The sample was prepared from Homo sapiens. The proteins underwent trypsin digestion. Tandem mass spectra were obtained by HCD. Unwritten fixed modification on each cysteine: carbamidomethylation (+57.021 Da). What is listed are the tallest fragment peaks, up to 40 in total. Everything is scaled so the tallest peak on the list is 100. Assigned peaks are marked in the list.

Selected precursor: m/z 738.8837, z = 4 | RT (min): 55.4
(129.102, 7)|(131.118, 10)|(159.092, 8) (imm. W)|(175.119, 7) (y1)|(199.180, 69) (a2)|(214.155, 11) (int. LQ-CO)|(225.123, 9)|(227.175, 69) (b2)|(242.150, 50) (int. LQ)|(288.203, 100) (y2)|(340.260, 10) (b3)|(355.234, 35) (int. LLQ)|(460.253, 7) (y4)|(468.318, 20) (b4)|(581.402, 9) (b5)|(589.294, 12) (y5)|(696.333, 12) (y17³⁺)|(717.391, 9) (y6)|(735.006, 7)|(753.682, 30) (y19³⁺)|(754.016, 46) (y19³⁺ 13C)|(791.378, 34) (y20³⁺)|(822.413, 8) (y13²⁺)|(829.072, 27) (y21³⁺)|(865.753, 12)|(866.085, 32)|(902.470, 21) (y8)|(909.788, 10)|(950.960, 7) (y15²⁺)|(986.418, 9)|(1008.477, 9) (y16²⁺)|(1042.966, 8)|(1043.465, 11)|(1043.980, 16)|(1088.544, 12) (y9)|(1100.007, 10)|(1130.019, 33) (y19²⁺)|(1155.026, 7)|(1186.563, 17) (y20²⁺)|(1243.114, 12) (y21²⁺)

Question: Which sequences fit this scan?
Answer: {"ILLQLLGDADQEKYTYWGQKEGDLR": 0.99}

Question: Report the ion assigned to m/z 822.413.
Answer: m/z 822.413 is due to y13²⁺, that is, the last 13 residues (KYTYWGQKEGDLR), charge 2+.

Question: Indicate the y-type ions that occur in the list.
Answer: y1, y2, y4, y5, y6, y8, y9, y13, y15, y16, y17, y19, y20 and y21.